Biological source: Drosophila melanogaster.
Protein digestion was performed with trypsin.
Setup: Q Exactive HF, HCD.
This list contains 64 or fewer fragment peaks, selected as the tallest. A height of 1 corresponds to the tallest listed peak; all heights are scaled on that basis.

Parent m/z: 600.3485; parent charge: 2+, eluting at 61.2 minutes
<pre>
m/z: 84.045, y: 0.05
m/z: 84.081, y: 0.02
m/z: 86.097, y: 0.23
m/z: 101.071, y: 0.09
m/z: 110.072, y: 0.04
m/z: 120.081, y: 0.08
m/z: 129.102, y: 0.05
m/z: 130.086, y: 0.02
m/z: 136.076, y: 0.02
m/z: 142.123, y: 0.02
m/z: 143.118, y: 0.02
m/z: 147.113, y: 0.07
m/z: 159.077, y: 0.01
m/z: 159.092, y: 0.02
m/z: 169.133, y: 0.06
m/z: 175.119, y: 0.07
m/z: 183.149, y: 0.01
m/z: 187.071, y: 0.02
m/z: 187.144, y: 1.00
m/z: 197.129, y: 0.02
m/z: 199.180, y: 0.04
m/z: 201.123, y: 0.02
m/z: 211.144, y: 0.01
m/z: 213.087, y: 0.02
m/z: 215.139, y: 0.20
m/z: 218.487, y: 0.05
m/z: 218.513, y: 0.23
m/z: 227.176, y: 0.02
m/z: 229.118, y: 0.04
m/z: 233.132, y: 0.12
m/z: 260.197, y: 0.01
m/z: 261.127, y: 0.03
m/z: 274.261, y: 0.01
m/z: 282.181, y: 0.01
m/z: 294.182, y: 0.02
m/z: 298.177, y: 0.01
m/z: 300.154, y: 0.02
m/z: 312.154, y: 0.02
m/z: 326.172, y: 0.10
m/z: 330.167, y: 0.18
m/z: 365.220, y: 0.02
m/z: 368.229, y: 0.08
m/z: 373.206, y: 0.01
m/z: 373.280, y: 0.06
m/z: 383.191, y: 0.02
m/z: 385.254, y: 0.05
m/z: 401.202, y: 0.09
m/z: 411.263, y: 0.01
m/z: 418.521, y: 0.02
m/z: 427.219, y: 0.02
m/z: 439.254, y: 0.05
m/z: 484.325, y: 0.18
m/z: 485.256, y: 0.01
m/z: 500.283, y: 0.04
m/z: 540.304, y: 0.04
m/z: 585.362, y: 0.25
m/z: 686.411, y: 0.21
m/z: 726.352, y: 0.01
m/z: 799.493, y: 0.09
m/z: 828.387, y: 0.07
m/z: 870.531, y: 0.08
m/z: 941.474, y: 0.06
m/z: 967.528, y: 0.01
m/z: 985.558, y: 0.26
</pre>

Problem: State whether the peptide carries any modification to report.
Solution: No reportable modification.

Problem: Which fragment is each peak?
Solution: 147.113 [y1]; 260.197 [y2]; 373.280 [y3]; 585.362 [y5]; 686.411 [y6]; 799.493 [y7]; 870.531 [y8]; 985.558 [y9]; 215.139 [b2]; 330.167 [b3]; 401.202 [b4]; 129.102 [y1-H2O]; 130.086 [y1-NH3]; 197.129 [b2-H2O]; 312.154 [b3-H2O]; 383.191 [b4-H2O]; 187.144 [a2]; 373.206 [a4]; 159.077 [internal DA-CO]; 187.071 [internal DA]; 199.180 [internal LL-CO]; 201.123 [internal LD-CO]; 213.087 [internal PD]; 227.176 [internal LL]; 229.118 [internal LD]; 300.154 [internal LDA]; 326.172 [internal PDL]; 427.219 [internal ITPD]; 439.254 [internal PDLL]; 84.081 [imm(K-NH3)]; 86.097 [imm(L/I)]

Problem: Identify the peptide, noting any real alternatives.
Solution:
1) TLDAITPDLLK, 99%

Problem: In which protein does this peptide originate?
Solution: Fatty acyl-CoA reductase (CG30427-RC, D9PTW2), residues 192 to 202 (shared; other genes: 4).

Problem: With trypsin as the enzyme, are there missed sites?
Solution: Missed cleavages: none.

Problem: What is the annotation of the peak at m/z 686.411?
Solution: The m/z 686.411 peak is y6, meaning the last 6 residues (TPDLLK), charge 1+.